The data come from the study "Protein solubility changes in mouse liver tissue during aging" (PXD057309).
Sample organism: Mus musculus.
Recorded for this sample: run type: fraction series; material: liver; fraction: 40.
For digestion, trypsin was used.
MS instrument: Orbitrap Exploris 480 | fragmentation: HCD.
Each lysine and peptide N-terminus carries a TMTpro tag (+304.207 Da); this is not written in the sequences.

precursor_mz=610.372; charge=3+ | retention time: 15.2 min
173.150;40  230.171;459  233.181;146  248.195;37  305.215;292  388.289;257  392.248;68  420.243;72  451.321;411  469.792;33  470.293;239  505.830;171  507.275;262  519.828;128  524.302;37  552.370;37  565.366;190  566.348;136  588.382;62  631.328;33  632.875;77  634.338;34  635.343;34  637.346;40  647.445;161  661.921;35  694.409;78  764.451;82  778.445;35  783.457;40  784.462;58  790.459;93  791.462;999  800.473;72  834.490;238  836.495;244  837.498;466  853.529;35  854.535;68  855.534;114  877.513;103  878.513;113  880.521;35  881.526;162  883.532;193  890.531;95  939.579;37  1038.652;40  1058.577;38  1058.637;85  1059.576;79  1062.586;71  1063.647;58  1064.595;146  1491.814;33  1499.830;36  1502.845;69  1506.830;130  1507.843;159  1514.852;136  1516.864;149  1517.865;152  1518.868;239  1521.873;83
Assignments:
451.321  y1
565.366  y2
694.409  y3
791.462  y4
890.531  y5
661.921  y6^2+
392.248  b1
507.275  b2
939.579  b3
470.293  b3^2+
1038.652  b4
519.828  b4^2+
632.875  b6^2+
305.215  cleaved tag
Likeliest peptide: SDKVPENK
Probability: 99%
PTMs: only the fixed ones
Molecular formula: C62[13C]21H140N14[15N]6O24
Calculated monoisotopic mass: 1828.0876 Da
Explained intensity: 34%
Cleavages seen: 7 of 7
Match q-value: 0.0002
Measured neutral mass: 1828.094 Da
Residues the ladder does not order: none